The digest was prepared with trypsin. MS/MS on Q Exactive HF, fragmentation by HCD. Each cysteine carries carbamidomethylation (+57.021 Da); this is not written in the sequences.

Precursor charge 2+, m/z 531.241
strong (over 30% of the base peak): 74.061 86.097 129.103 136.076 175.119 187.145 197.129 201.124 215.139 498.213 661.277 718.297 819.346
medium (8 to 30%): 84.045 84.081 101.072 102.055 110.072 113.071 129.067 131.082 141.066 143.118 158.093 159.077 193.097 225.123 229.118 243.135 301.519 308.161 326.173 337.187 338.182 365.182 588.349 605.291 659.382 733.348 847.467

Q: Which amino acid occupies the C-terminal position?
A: Arginine, written R.

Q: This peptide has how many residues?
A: 8 residues long.

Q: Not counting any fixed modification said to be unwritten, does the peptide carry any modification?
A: No, none.

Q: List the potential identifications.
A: {"ELTGYCYR": "99%"}

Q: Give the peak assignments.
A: 74.061 is immonium T | 84.045 is immonium E-H2O | 86.097 is immonium L/I | 102.055 is a1 | 131.082 is internal TG-CO | 136.076 is immonium Y | 141.066 is internal TG-H2O | 158.093 is y1-NH3 | 159.077 is internal TG | 175.119 is y1 | 215.139 is a2 | 225.123 is b2-H2O | 243.135 is b2 | 326.173 is b3-H2O | 338.182 is y2 | 498.213 is y3 | 661.277 is y4 | 718.297 is y5 | 819.346 is y6

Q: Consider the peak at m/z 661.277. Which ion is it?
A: For m/z 661.277, the assignment is y4: the last 4 residues (YCYR), charge 1+.

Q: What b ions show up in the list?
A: b2.

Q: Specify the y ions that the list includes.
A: y1, y2, y3, y4, y5 and y6.